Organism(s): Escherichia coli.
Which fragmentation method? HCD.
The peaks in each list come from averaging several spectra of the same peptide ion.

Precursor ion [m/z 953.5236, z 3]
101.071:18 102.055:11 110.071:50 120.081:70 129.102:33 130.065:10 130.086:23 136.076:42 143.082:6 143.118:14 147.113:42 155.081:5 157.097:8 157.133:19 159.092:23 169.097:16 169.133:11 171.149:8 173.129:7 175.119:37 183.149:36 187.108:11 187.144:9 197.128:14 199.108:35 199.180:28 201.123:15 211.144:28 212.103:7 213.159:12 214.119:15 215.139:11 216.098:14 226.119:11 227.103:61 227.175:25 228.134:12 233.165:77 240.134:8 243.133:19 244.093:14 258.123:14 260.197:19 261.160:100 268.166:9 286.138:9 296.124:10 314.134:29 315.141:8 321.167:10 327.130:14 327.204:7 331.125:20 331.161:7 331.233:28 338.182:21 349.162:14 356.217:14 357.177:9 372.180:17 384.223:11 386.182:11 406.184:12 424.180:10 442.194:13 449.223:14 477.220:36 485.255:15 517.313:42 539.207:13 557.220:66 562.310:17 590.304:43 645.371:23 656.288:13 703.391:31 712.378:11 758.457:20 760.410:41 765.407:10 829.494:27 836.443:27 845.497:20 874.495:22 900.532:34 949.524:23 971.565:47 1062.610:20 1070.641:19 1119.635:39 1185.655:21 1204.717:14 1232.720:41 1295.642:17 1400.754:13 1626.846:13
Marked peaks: immonium Q (101.07); immonium E (102.06); immonium H (110.07); immonium F (120.08); y1-H2O (129.10); y1-NH3 (130.09); internal AA (143.08); y1 (147.11); internal PG (155.08); immonium W (159.09); internal VP-CO (169.13); internal LP-CO (183.15); internal VP (197.13); internal PE-CO (199.11); internal LI-CO (199.18); internal LP (211.14); internal PGG (212.10); internal AAA (214.12); internal SQ (216.10); internal PE (227.10); internal LI (227.18); a2 (233.17); internal QD (244.09); internal WA (258.12); y2 (260.20); b2 (261.16); internal GLP (268.17); internal DVA (286.14); internal PES-H2O (296.12); internal PES (314.13); internal QW (315.14); internal AAAL (327.20); internal SQD (331.13); y3 (331.23); internal PGGH (349.16); internal DVAA (357.18); internal AALQ (384.22); internal QWA (386.18); internal PGGHG (406.18); internal PESQ (442.19); internal PGGHGA (477.22); y4 (517.31); internal PESQD (557.22); y5 (645.37); internal PESQDV (656.29); y6 (758.46); b8 (765.41); y7 (829.49); b9 (836.44); y8 (900.53); b10 (949.52); y9 (971.57); b11 (1062.61); y10 (1070.64); b12 (1119.64); y11 (1185.66); a13 (1204.72); b13 (1232.72); y13 (1400.75); y15 (1626.85)
Call: IFVPGGHGALIGLPESQDVAAALQWAIK, very high, 99%
Modified residues: none
Calculated monoisotopic mass: 2857.5490 Da
Backbone bonds with an ion: 19 of 27
Order taken from the database: I1-F2, V3-G8, P14-E15, S16-Q17